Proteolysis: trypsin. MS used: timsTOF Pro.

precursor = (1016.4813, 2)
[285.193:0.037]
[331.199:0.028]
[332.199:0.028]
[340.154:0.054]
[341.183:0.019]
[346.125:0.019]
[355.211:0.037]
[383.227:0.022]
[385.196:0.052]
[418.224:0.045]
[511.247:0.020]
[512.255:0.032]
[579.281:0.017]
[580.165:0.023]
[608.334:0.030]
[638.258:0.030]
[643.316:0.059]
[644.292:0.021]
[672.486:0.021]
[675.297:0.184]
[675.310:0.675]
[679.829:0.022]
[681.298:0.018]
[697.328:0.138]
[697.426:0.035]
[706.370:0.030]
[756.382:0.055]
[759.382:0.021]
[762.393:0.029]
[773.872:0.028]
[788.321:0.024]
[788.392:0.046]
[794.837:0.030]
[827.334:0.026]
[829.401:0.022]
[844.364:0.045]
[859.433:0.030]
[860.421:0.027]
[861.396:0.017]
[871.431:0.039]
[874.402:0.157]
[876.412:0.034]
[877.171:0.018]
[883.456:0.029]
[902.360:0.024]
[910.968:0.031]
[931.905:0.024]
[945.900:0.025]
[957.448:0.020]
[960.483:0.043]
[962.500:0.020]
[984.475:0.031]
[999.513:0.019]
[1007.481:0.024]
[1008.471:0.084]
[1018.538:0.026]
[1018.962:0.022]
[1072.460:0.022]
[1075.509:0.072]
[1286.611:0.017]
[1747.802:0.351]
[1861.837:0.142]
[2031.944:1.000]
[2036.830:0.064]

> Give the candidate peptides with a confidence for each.
AVNPEWM(+15.99)IDTALPC(+57.02)SPSK
Confidence in the match: 99%
Also possible: none found

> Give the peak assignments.
- y3, 331.199
- int. TALP, 383.227
- y4, 418.224
- b5, 511.247
- y6, 675.310
- b6, 697.328
- int. PEWM(+15.99)ID, 788.321
- y7, 788.392
- b7-17, 827.334
- b7, 844.364
- y8, 859.433
- y15^2, 874.402
- b8, 957.448
- y9, 960.483
- prec-64^2, 984.475
- prec-18^2, 1007.481
- b9-64, 1008.471
- b9, 1072.460
- y10, 1075.509
- y15, 1747.802
- y16, 1861.837
- prec, 2031.944

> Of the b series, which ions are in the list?
b5, b6, b7, b8 and b9.

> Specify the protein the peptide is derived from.
5-oxopent-3-ene-1,2,5-tricarboxylate decarboxylase (Amuc_0064, B2ULC0), residues 64 to 81.